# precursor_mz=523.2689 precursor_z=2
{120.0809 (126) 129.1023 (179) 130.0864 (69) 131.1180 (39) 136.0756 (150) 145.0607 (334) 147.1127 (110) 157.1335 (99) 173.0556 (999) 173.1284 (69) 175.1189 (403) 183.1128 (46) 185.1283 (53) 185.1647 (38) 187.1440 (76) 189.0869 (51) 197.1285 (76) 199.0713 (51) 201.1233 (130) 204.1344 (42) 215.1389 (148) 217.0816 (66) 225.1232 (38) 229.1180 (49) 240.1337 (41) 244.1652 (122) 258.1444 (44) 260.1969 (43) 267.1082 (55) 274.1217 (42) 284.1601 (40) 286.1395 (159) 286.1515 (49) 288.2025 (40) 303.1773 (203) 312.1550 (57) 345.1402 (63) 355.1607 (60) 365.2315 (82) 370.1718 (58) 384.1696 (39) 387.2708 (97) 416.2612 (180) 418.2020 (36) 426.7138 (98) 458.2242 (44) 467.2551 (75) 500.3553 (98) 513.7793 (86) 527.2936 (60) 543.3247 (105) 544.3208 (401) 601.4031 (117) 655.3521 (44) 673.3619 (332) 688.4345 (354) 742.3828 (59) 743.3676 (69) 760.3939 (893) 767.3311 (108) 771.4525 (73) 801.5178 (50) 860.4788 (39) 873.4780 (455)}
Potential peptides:
  (+43.01)-ELSEQIQR [0.90]
Mods: carbamylation on the N-terminus; Molecular formula: C42H72N14O17; Calculated monoisotopic mass: 1044.5200 Da; Precursor mass error: +3.1 ppm; Backbone bonds with an ion: 7 of 7; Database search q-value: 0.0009; Source protein: Ezrin (EZR, P15311); Precursor neutral mass: 1044.523 Da
Fragment matches: 145.0607 -> a_1, 173.0556 -> b_1, 173.1284 -> internal LS-CO, 175.1189 -> y_1, 183.1128 -> internal LS-H2O, 189.0869 -> internal SE-CO, 199.0713 -> internal SE-H2O, 201.1233 -> internal LS, 217.0816 -> internal SE, 258.1444 -> a_2, 286.1395 -> b_2, 286.1515 -> y_2-NH3, 303.1773 -> y_2, 345.1402 -> internal SEQ, 355.1607 -> b_3-H2O, 416.2612 -> y_3, 458.2242 -> internal LSEQ, 527.2936 -> y_4-NH3, 544.3208 -> y_4, 655.3521 -> y_5-H2O, 673.3619 -> y_5, 742.3828 -> y_6-H2O, 760.3939 -> y_6, 873.4780 -> y_7

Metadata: organism=Homo sapiens. Conditions of this sample: strain: LX-2; material: hepatic stellate cell lysate (in vitro labeling); comparison: 10 µM DP-PT probe versus 10 µM DP-PT probe plus 50 µM DP. Cleaved with trypsin. Precursors were fragmented using HCD; instrument: Q Exactive.